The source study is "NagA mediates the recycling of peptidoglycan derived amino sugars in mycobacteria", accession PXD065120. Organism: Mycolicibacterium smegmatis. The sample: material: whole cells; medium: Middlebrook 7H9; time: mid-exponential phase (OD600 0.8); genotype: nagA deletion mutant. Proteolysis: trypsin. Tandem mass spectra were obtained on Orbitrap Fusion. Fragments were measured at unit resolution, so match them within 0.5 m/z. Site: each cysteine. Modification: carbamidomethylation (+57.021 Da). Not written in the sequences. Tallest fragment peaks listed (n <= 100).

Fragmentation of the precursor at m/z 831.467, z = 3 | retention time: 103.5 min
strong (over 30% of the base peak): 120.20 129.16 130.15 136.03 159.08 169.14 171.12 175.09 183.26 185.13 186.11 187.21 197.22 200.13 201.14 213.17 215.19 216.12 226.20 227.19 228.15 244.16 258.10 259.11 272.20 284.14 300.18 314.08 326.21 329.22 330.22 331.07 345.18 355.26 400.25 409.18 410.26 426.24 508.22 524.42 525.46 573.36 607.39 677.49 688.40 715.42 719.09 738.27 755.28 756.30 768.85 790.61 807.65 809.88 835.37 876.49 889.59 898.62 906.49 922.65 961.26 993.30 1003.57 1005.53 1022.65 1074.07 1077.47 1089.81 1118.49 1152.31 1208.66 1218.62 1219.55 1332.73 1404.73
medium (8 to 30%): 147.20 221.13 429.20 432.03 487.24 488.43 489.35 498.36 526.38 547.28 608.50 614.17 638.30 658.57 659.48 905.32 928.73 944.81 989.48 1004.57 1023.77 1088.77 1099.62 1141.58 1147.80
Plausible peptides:
1. VDHGPVTIGLVPVSVTNTVVGYLR	99%
PTMs: none
Chemical formula: C113H186N30O33
Calculated monoisotopic mass: 2491.3799 Da
Explained intensity: 17%
Bonds covered: 11 of 23
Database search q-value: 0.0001
Protein's organism: Mycolicibacterium smegmatis
Order not shown by the fragments: V1-D2, H3-G4, P5-V6, T7-G9, P12-V13, S14-V15, T16-V19, G21-L23
Annotated peaks: imm(Y) (136.03) | y1 (175.09) | b2 (215.19) | b4 (409.18) | y4 (508.22) | y5 (607.39) | b9 (876.49) | y18^2 (944.81) | b10 (989.48) | b20^2 (993.30) | y9 (1022.65) | y9+i (1023.77) | y11 (1208.66) | y13 (1404.73)